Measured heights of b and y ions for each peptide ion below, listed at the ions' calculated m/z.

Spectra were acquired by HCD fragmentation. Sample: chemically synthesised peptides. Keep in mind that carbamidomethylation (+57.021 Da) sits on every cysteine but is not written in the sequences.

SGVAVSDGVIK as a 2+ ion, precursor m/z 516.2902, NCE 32
145.061 ... 110 b2;
147.113 ... 150 y1;
244.129 ... 590 b3;
260.197 ... 230 y2;
315.166 ... 260 b4;
359.265 ... 40 y3;
414.235 ... 30 b5;
416.287 ... 220 y4;
501.267 ... 90 b6;
531.314 ... 100 y5;
618.346 ... 710 y6;
717.414 ... 610 y7;
788.451 ... 1000 y8;
887.520 ... 40 y9;
944.541 ... 30 y10

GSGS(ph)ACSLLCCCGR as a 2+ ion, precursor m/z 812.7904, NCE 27
175.119 ... 70 y1;
232.140 ... 80 y2;
392.171 ... 140 y3;
552.202 ... 330 y4;
593.235 ... 50 y9(2+);
712.232 ... 1000 y5;
825.316 ... 1000 y6;
938.401 ... 390 y7;
1025.432 ... 680 y8;
1185.463 ... 530 y9;
1256.500 ... 170 y10

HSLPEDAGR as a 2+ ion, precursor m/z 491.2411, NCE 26
175.119 ... 30 y1;
225.098 ... 630 b2;
303.178 ... 420 y3;
322.654 ... 40 y6(2+);
338.182 ... 300 b3;
418.204 ... 50 y4;
547.247 ... 20 y5;
564.278 ... 20 b5;
644.300 ... 1000 y6;
679.305 ... 210 b6;
757.384 ... 590 y7;
844.416 ... 730 y8

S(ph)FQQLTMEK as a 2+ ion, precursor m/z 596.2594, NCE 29
147.113 ... 220 y1;
276.155 ... 140 y2;
407.196 ... 230 y3;
439.226 ... 40 y7(2+);
443.133 ... 40 b3;
508.244 ... 400 y4;
512.760 ... 40 y8(2+);
621.328 ... 310 y5;
749.386 ... 1000 y6;
877.445 ... 300 y7;
1024.513 ... 80 y8

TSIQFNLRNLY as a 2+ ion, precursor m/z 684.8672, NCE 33
182.081 ... 80 y1;
189.087 ... 270 b2;
295.165 ... 30 y2;
302.171 ... 50 b3;
430.230 ... 80 b4;
480.767 ... 10 b8(2+);
534.285 ... 20 y8(2+);
537.788 ... 50 b9(2+);
565.309 ... 220 y4;
577.298 ... 20 b5;
594.330 ... 20 b10(2+);
678.393 ... 180 y5;
792.436 ... 490 y6;
939.505 ... 1000 y7;
960.526 ... 60 b8;
1067.563 ... 710 y8;
1074.569 ... 120 b9;
1180.647 ... 120 y9;
1187.653 ... 20 b10;
1267.679 ... 30 y10